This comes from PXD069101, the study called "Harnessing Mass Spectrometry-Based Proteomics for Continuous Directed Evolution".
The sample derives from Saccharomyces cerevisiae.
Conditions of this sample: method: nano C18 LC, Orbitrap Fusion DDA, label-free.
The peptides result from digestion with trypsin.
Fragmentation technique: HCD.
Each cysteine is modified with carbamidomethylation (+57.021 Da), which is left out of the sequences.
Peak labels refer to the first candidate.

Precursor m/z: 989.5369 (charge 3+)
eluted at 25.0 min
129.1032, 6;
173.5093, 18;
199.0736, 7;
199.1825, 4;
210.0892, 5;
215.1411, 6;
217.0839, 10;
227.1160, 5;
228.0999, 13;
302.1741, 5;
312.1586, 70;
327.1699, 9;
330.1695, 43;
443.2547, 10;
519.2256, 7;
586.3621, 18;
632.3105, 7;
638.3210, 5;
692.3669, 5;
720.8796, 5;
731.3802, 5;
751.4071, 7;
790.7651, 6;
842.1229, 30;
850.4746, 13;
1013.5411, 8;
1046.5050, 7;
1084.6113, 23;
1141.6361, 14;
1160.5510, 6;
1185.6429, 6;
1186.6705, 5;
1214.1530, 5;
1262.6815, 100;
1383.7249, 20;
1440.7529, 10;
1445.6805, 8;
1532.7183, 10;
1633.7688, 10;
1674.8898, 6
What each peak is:
ion	m/z
y5	586.3621
y10	1084.6113
y13 +PSD	1383.7249
y13 2+	692.3669
y15 +YK	1674.8898
y22 2+	1185.6429
y23 2+ +G	1214.1530
y24 2+ +P	1262.6815
b2 +DT	217.0839
b3 +L	330.1695
b4 +I	443.2547
b8	751.4071
y1-H2O	129.1032
b2-H2O	199.0736
b3-H2O	312.1586
a3	302.1741
int. TL	215.1411
int. PQT	327.1699
Call: DTLIPGPGSLELVYKPSDPTTAQPQTLK
Match confidence: 0.90
Chemical formula: C133H216N32O44
Calculated monoisotopic mass: 2965.5648 Da
Precursor error: +8.1 ppm
Matched intensity: 64%
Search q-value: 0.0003
From protein: Isocitrate dehydrogenase [NADP], mitochondrial (IDP1, P21954)
Location: 159-186
Peptide ends: one end was not made by the enzyme